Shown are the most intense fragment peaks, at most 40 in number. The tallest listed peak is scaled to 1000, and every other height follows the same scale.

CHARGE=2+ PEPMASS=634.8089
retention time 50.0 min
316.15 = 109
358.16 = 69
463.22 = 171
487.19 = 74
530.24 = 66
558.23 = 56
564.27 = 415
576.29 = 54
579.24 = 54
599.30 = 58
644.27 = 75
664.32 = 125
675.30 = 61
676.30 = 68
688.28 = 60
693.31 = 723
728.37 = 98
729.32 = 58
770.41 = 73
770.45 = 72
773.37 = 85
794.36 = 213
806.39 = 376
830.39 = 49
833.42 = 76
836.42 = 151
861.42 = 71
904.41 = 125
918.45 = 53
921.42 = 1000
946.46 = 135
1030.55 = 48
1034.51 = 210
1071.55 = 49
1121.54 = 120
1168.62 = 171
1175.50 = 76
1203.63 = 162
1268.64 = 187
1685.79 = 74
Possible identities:
  FSIDLETSSNR: 99%
Formula: C53H85N15O21
Monoisotopic mass: 1267.6044 Da
Precursor error: -0.9 ppm
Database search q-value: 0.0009
Peak annotations: {"int(SID)": 316.15, "int(DLE)": 358.16, "b4": 463.22, "y5": 564.27, "y6-H2O": 675.30, "y6": 693.31, "b7": 806.39, "y8": 921.42, "y9": 1034.51, "y10": 1121.54}

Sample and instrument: Protease used: trypsin. Source instrument: timsTOF Pro.